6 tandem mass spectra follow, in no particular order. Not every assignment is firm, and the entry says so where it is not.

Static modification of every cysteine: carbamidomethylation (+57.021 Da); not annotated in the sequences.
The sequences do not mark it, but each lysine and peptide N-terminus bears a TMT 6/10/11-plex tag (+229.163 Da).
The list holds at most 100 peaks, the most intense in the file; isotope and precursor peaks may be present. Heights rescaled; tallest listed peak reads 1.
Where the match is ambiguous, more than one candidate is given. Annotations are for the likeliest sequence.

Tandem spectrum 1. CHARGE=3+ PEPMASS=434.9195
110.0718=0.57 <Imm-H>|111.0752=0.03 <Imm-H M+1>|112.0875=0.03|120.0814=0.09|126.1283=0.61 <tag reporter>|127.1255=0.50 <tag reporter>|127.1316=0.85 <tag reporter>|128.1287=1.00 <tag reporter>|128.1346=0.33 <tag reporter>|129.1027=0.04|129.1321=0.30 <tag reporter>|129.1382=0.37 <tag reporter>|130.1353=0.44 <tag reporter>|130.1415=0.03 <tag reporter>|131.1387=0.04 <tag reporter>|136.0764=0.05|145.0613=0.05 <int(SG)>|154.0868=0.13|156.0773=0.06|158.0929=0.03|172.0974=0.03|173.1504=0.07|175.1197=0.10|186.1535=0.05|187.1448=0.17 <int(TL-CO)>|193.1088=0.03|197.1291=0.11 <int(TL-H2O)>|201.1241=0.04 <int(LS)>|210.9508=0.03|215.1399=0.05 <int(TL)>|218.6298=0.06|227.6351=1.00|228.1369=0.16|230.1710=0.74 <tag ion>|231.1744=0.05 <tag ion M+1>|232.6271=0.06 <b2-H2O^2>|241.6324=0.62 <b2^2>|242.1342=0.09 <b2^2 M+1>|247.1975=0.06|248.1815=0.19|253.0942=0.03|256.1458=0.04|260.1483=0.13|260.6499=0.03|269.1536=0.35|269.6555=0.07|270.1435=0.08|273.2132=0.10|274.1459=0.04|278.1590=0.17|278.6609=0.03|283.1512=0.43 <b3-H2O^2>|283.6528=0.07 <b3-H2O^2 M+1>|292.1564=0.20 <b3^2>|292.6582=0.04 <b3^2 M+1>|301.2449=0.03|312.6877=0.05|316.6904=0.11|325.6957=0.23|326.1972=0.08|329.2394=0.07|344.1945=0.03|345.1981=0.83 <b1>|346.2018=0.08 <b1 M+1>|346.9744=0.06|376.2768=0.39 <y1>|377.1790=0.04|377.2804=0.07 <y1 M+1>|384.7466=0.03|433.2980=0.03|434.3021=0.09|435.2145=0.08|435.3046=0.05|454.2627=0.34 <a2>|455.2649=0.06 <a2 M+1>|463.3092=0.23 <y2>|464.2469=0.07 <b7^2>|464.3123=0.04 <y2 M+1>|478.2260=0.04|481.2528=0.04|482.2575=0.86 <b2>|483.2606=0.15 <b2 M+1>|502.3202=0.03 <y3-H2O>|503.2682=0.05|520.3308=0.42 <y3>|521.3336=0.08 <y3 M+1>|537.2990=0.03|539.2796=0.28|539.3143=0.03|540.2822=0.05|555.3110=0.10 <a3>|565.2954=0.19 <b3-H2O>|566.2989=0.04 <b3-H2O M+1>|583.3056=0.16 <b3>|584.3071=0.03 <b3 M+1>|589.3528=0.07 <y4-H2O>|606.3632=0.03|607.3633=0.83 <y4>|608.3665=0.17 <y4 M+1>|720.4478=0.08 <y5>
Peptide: N[+0.9840]HTLSGSK
Confidence: near certain, 99%
Modifications: deamidation on N1; Molecular formula: C50[13C]8H97N13[15N]2O18; Source protein: Phosphatidylinositol-glycan-specific phospholipase D (Gpld1, O70362)

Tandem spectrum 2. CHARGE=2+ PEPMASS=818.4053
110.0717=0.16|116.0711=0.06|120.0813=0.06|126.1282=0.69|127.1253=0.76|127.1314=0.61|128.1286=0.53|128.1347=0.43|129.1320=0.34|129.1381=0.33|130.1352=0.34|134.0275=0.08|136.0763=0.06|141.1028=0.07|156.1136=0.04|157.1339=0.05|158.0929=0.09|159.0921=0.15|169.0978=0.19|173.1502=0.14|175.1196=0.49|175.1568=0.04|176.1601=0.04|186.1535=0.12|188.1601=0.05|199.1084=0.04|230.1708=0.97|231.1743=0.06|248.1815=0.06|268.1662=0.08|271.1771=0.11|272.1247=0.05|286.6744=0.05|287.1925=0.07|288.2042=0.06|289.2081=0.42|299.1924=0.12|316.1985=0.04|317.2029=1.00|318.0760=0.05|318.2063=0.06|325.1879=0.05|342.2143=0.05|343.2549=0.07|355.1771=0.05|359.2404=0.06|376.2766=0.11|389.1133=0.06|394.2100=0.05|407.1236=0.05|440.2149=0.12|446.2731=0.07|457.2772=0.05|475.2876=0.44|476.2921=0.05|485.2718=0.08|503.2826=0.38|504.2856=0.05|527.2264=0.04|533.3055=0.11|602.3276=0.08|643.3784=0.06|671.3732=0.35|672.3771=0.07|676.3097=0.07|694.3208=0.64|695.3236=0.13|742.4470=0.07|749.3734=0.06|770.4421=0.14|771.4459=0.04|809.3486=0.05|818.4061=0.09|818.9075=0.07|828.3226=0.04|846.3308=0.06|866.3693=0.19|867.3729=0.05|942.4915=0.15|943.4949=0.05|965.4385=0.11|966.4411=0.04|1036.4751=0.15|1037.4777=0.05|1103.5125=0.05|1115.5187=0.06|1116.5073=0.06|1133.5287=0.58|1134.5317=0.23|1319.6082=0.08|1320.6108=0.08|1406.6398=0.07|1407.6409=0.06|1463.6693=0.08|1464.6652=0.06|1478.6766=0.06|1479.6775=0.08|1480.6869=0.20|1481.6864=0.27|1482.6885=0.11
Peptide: no peptide assigned

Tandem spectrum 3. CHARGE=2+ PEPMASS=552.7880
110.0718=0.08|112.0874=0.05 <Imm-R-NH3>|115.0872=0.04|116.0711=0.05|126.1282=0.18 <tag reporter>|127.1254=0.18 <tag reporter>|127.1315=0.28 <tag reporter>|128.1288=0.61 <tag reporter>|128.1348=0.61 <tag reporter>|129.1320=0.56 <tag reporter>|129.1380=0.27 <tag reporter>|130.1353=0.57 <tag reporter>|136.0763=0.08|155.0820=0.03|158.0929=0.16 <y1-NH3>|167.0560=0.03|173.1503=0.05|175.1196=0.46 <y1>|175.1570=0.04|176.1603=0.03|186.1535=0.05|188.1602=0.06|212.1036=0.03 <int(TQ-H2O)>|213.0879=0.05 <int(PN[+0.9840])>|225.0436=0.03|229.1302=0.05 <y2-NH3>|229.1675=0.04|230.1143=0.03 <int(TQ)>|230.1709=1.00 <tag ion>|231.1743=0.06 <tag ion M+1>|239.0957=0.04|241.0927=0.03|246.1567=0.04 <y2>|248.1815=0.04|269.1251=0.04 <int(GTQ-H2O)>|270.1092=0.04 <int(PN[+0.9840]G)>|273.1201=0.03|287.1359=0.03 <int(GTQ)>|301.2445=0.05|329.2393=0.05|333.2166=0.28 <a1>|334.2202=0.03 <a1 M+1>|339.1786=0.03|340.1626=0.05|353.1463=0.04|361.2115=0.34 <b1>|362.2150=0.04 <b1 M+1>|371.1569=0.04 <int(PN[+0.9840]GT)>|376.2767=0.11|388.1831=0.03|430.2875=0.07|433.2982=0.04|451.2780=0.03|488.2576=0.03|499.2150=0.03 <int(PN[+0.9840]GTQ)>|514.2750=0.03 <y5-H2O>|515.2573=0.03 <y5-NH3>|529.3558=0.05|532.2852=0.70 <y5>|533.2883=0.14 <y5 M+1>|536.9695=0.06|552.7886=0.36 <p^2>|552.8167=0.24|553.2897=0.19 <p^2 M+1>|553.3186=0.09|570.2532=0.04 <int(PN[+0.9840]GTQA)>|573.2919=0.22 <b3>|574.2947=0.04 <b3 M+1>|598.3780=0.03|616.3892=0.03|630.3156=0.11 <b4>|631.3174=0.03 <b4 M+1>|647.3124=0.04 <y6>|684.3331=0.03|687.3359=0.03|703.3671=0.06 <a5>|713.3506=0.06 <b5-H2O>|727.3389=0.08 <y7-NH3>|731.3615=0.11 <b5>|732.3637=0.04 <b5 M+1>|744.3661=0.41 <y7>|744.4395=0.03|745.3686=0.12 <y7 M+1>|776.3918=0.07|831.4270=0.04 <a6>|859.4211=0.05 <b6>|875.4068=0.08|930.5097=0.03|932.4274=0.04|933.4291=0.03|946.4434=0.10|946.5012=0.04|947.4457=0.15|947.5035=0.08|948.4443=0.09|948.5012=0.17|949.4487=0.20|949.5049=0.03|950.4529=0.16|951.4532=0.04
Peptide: MPN[+0.9840]GTQAR
Confidence: near certain, 99%
Modifications: deamidation on N3; Molecular formula: C42[13C]4H78N13[15N]O15S; Source protein: Sushi domain-containing protein 2 (Susd2, Q9DBX3)

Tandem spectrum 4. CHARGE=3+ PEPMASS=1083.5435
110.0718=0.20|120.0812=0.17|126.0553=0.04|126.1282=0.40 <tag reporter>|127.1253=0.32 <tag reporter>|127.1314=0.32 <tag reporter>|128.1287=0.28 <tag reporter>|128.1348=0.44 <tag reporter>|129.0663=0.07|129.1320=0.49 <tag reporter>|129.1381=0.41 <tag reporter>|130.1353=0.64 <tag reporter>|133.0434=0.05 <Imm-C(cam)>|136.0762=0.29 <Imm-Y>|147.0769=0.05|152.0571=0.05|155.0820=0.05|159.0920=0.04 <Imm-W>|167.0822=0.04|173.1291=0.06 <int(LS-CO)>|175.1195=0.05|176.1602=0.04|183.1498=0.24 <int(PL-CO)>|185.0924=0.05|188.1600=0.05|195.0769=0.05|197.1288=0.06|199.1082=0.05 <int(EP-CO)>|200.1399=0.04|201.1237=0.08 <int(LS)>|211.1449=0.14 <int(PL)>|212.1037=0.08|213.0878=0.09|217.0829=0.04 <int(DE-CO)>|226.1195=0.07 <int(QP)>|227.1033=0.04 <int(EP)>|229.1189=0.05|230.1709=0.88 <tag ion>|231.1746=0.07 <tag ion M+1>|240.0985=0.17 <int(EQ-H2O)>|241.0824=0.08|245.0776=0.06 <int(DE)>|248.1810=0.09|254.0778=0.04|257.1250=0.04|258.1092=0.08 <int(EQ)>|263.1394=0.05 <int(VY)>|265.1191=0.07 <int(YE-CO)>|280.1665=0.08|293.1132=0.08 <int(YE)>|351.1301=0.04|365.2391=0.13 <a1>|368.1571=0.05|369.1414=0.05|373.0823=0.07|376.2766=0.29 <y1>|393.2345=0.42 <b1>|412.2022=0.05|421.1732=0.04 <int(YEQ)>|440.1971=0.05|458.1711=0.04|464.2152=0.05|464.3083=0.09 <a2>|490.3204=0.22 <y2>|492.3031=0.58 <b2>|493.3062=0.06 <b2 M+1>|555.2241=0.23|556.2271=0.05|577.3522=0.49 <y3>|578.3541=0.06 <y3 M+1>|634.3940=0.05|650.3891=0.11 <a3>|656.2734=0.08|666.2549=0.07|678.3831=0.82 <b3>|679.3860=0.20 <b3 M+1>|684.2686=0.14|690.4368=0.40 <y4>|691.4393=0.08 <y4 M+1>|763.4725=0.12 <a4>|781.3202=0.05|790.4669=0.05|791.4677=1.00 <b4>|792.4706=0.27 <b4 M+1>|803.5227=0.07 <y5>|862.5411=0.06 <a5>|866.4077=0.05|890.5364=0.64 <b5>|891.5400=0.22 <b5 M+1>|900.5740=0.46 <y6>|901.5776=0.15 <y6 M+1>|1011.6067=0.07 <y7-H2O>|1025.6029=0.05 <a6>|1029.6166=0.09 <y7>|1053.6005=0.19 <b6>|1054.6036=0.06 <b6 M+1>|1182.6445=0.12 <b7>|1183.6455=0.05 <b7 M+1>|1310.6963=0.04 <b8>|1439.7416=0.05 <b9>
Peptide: YVWLVYEQEQPLS[+79.9663]CDEPILSNK
Confidence: near certain, 99%
Modifications: phosphorylation on S13; Molecular formula: C139[13C]8H225N30[15N]2O46PS; Source protein: Phosphatidylethanolamine-binding protein 1 (Pebp1, P70296)

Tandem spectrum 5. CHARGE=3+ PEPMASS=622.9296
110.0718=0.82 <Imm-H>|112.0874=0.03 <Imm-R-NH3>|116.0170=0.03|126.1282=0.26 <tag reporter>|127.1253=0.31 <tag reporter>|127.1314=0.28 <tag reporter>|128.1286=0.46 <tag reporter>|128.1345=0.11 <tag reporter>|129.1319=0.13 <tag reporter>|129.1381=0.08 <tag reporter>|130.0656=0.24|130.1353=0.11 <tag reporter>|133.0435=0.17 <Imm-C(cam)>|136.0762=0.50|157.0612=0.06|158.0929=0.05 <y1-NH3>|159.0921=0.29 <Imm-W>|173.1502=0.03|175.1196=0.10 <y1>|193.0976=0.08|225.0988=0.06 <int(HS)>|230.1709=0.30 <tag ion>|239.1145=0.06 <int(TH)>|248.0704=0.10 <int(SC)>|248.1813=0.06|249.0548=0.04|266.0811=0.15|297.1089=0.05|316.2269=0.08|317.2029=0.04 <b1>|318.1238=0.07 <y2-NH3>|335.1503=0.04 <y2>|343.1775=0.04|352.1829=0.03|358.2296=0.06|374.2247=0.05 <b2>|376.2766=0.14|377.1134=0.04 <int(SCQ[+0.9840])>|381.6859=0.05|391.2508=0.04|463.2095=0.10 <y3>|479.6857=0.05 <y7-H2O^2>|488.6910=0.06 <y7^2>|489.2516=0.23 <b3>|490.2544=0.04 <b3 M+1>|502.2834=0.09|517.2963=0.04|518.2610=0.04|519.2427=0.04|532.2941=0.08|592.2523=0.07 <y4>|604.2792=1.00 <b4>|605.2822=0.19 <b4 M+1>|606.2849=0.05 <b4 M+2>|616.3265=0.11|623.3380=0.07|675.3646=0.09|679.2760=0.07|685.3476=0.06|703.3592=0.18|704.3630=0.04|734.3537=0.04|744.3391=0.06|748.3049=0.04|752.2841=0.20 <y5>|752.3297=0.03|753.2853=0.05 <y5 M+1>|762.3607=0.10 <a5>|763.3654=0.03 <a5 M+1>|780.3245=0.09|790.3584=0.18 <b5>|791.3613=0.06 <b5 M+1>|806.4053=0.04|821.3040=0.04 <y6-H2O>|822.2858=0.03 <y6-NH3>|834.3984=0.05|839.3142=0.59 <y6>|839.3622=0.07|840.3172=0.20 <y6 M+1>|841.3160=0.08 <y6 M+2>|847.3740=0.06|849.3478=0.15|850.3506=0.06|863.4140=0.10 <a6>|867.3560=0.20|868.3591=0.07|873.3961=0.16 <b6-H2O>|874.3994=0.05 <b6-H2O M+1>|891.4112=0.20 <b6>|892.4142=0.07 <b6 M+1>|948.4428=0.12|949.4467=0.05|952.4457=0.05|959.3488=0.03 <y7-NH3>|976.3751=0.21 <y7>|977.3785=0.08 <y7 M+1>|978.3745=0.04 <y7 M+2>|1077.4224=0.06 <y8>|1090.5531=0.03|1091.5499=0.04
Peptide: SGDN[+0.9840]WTHSCQ[+0.9840]QCR
Confidence: very likely, 95%
Modifications: deamidation on N4 and deamidation on Q10; Molecular formula: C71[13C]4H112N23[15N]O28S2; Source protein: Protein kinase C-binding protein NELL1 (Nell1, Q2VWQ2)

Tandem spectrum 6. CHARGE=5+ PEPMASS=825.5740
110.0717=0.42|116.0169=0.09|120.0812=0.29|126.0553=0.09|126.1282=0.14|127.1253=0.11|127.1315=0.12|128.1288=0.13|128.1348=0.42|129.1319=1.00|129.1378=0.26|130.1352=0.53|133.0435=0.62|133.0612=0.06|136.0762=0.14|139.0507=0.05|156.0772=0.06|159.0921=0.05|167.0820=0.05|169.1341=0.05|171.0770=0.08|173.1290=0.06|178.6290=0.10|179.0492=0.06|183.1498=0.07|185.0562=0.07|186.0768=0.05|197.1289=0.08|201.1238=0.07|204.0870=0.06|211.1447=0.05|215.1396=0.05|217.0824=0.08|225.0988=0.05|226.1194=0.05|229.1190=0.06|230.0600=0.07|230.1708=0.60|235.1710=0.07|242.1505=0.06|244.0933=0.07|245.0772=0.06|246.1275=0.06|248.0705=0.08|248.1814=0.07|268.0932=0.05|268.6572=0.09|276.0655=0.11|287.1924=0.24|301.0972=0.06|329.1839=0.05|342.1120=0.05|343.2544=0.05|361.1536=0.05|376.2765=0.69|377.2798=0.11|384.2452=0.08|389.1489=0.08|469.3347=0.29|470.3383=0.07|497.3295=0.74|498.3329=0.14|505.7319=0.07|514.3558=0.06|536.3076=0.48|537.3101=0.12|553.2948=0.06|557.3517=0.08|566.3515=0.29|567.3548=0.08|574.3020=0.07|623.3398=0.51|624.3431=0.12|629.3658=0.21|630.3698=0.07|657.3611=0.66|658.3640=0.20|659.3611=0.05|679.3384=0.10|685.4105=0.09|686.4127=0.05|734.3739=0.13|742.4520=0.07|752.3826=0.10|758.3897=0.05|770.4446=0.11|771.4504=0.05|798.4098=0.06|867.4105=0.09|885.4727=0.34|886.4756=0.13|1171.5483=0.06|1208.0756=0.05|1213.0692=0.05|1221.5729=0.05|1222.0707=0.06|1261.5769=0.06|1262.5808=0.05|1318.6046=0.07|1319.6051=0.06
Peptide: unassigned

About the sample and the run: The sample was obtained from Mus musculus. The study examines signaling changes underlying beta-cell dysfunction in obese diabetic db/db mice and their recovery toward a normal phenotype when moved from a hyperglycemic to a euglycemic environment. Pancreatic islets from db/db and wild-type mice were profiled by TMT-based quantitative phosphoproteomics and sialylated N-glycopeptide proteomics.